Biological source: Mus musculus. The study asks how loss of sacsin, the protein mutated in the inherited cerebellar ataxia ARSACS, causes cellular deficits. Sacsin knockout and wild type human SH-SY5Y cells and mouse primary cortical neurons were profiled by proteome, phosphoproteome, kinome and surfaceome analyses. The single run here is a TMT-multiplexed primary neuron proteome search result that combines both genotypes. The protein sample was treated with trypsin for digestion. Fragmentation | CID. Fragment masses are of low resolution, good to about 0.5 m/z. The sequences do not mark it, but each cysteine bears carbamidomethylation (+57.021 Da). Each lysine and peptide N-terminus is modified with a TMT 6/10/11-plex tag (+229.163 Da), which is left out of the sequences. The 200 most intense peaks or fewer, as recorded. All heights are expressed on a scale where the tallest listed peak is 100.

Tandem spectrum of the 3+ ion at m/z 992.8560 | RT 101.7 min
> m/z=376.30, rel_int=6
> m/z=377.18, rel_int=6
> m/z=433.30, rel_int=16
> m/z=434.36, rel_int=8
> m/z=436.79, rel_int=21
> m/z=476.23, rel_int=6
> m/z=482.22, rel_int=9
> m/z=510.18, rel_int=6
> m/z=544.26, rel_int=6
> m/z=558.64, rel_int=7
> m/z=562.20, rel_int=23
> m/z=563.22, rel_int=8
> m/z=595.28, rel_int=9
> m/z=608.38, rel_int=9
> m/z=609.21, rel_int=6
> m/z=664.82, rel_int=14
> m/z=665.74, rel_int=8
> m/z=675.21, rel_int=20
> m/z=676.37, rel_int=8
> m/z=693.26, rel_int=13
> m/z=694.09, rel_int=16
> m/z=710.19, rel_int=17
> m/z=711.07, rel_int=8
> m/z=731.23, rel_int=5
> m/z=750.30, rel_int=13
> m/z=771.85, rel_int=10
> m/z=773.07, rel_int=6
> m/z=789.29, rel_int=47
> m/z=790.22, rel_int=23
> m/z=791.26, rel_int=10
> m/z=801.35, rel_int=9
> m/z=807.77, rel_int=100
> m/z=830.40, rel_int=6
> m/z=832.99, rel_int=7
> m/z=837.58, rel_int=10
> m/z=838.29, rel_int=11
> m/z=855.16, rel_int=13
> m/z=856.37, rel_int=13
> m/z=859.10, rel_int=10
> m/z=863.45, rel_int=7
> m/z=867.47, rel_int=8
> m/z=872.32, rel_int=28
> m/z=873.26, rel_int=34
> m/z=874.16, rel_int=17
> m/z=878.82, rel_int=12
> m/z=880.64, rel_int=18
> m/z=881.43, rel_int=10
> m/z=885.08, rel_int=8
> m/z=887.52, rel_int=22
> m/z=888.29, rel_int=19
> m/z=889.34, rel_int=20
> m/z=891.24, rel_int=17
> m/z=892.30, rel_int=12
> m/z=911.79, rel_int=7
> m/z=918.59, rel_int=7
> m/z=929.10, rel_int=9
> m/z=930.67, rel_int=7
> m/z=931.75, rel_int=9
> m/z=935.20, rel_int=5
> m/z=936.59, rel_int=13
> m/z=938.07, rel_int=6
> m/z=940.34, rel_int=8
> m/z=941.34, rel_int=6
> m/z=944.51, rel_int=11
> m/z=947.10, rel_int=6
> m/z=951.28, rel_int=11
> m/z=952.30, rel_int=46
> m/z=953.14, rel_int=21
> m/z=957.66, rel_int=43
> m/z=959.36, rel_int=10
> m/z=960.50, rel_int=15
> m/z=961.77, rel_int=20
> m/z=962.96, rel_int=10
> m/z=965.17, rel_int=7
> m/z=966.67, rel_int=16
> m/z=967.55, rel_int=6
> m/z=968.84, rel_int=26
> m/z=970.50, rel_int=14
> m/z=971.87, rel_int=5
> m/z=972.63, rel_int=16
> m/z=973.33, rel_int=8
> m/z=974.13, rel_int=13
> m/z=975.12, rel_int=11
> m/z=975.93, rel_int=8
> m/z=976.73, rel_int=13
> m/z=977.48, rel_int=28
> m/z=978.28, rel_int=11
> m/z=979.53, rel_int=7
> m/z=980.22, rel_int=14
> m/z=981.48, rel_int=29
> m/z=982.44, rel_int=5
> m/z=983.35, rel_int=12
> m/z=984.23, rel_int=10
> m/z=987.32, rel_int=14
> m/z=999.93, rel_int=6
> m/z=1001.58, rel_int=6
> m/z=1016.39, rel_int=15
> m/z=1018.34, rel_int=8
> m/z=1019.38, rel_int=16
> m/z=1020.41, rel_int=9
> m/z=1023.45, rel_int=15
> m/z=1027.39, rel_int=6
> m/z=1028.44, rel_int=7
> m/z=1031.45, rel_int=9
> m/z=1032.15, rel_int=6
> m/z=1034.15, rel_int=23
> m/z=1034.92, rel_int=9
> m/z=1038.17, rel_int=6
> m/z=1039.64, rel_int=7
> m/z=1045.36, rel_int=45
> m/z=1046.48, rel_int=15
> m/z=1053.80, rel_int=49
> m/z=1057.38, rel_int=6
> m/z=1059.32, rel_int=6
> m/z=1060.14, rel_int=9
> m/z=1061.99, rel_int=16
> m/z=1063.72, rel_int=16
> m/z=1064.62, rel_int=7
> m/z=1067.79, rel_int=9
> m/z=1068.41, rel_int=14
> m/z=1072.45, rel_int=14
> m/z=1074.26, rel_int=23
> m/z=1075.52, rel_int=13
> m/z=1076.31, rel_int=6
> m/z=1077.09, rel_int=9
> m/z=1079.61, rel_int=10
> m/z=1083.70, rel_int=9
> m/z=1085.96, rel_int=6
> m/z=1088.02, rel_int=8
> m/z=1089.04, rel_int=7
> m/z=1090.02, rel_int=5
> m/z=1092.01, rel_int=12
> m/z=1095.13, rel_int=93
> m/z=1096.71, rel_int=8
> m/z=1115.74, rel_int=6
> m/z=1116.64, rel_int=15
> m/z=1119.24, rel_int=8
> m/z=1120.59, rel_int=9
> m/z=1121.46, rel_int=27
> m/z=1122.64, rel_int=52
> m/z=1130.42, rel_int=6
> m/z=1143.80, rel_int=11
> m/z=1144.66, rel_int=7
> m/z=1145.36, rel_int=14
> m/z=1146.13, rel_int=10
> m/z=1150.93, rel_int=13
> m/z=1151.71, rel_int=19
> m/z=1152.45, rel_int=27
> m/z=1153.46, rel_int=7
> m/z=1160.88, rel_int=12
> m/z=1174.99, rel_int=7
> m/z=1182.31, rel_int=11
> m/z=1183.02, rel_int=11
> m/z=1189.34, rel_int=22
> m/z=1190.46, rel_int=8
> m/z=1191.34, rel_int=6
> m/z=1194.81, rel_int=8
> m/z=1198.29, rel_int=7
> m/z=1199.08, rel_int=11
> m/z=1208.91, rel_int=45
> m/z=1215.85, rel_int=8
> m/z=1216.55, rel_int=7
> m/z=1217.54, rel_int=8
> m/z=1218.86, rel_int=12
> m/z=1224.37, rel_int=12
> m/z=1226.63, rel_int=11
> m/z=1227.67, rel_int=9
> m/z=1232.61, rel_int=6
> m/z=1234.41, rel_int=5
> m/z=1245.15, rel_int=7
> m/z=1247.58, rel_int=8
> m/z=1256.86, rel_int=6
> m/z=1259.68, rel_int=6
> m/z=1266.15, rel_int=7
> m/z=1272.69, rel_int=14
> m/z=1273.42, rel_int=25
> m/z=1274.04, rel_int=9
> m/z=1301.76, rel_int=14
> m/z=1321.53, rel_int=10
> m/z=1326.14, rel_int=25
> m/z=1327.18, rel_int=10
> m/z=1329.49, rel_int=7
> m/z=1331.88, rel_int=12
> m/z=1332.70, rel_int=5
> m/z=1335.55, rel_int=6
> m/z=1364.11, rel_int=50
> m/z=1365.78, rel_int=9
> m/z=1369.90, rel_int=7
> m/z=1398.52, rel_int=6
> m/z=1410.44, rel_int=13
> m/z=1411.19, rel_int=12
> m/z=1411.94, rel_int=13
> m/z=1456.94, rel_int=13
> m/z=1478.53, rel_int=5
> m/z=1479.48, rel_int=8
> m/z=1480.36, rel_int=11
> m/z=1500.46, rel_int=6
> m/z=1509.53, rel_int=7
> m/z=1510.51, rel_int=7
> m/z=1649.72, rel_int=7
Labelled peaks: y2+ 433.30; y3+ 562.20; y4+ 675.21; y5+ 789.29; y10+ 1478.53; y18++ 1174.99; b5+ 872.32; b5++ 436.79; b6+ 1019.38; b8++ 608.38; b9++ 664.82; b10++ 693.26; b12++ 807.77; b13++ 887.52; b14++ 952.30; b15++ 1045.36; b17++ 1151.71; b19++ 1272.69; y3+ 13C 563.22; y4+ 13C 676.37; y5+ 13C 790.22; b6+ 13C 1020.41
Best match: RELEDFPVLGIDCEWVNLEGK
Conf.: firm
Competing matches: none in contention
Modified residues: only the fixed ones; Precursor error: -0.2 ppm; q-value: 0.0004; Protein match: Exonuclease 3'-5' domain-containing protein 2 (Exd2, Q8VEG4); Protein's organism: Mus musculus